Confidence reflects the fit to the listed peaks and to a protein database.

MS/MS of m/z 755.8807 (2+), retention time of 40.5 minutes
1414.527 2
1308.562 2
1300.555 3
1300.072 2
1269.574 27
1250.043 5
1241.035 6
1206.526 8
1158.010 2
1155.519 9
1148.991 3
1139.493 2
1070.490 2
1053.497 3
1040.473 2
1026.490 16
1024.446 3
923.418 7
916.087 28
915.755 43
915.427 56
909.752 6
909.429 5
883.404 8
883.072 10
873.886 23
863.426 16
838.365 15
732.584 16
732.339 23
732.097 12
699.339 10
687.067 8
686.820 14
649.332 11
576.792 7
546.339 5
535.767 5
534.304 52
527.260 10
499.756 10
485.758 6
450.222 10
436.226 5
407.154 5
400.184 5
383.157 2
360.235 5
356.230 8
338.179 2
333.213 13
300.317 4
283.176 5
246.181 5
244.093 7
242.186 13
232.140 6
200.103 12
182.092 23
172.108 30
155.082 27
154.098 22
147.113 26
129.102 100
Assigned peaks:
y2 +YR 338.179
y4 +PV 534.304
y5 +D 649.332
y7 +VD 863.426
y8 +Y 1026.490
y10 +NE 1269.574
y11^2 +K 699.339
b2 +LK 242.186
b3 +N 356.230
Matches:
1. LKNEYVDDPVYR (prob. 0.99)
PTMs: none; Precursor mass error: +0.3 ppm; Matched intensity: 18%; Taxon: Mus musculus; Neutral mass: 1509.747 Da

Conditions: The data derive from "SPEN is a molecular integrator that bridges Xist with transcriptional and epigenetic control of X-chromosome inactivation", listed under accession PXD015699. Origin (species): Mus musculus. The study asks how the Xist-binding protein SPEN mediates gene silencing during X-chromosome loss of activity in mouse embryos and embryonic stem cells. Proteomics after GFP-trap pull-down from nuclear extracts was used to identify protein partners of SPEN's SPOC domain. Recorded for this sample: material: nuclear extract; extract: GFP-trap immunoprecipitate. Protein digestion was performed with trypsin. Run on Q Exactive HF-X, fragmented with HCD.